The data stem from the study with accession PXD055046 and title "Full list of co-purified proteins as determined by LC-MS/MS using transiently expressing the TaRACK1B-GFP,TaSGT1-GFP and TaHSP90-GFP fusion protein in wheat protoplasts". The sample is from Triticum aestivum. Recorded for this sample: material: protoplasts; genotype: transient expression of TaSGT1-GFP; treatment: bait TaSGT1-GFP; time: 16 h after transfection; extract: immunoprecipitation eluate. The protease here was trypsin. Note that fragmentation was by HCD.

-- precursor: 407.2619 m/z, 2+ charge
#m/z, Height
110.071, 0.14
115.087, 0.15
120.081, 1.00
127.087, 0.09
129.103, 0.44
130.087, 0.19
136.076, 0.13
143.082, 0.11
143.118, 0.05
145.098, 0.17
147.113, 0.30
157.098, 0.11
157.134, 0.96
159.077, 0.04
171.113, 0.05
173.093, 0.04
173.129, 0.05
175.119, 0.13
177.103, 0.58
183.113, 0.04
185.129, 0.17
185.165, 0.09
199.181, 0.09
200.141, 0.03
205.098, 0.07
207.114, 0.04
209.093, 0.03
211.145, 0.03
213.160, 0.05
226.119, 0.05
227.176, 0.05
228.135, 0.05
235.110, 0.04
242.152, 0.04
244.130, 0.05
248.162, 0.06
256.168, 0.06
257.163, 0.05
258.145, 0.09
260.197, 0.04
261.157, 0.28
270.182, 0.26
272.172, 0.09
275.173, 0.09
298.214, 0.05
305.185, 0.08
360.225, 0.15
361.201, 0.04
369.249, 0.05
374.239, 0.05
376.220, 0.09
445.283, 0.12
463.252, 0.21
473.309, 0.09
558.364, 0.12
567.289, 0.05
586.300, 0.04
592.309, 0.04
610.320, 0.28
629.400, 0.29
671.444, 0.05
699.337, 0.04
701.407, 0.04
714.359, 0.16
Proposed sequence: AAILAVQK (likely) / ALIAAVQK (unlikely) / VVGLAVQK (unlikely)
Observed mass: 812.509 Da
Fragment assignments for the leading candidate:
129.103  y1-H2O
147.113  y1
130.087  y1-NH3
115.087  a2
558.364  y5
445.283  y4
143.082  b2
275.173  y2
258.145  y2-NH3
256.168  b3
671.444  y6
257.163  y2-H2O
369.249  b4
374.239  y3